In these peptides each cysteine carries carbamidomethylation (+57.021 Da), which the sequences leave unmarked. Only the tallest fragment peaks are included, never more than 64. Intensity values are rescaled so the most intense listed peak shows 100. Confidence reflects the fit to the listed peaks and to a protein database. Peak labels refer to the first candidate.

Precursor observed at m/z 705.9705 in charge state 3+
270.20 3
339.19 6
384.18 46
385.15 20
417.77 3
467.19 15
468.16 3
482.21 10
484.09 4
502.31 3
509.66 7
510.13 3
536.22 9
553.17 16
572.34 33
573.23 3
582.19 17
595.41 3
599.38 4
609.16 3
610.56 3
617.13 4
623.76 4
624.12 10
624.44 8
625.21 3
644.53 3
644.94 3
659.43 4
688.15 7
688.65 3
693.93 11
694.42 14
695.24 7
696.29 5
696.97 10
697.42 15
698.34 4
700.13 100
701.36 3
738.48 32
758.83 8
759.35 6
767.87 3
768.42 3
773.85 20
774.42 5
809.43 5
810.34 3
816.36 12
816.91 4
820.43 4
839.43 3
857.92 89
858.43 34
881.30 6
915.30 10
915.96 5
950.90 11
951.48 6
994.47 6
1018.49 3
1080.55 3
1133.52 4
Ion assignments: 467.19 (y3) | 582.19 (y4) | 697.42 (y5) | 881.30 (y7) | 1018.49 (y8) | 1133.52 (y9) | 623.76 (y10^2+) | 659.43 (y11^2+) | 738.48 (y13^2+) | 773.85 (y14^2+) | 809.43 (y15^2+) | 857.92 (y16^2+) | 572.34 (y16^3+) | 915.30 (y17^2+) | 950.90 (y18^2+) | 994.47 (y19^2+) | 767.87 (b16^2+) | 693.93 (y12-18^2+) | 270.20 (b3-17) | 384.18 (b4-18) | 482.21 (b5-17) | 553.17 (b6-17) | 758.83 (b16-18^2+) | 816.36 (b17-18^2+) | 700.13 (parent-18^3+) | 468.16 (y3 isotope) | 698.34 (y5 isotope)
Top hit: QSADPAAASALDHAIDDCCK (prob. 99%)
Modified residues: only the fixed ones
Monoisotopic mass: 2114.8997 Da
Error: -4.7 ppm
Share of listed intensity explained: 69%
Precursor neutral mass: 2114.890 Da
Stretches of unproven order: A8-S9, A14-I15, C18-K20

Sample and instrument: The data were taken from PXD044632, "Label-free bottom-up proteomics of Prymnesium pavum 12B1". Origin (species): Prymnesium parvum. Sample conditions: strain: 12B1; material: lyophilized cell pellet; extract: tryptic peptides (urea/SDS lysate). Digest: trypsin. Precursors were fragmented using CID; instrument: Orbitrap Fusion. Expect fragment mass errors of up to 0.5 m/z.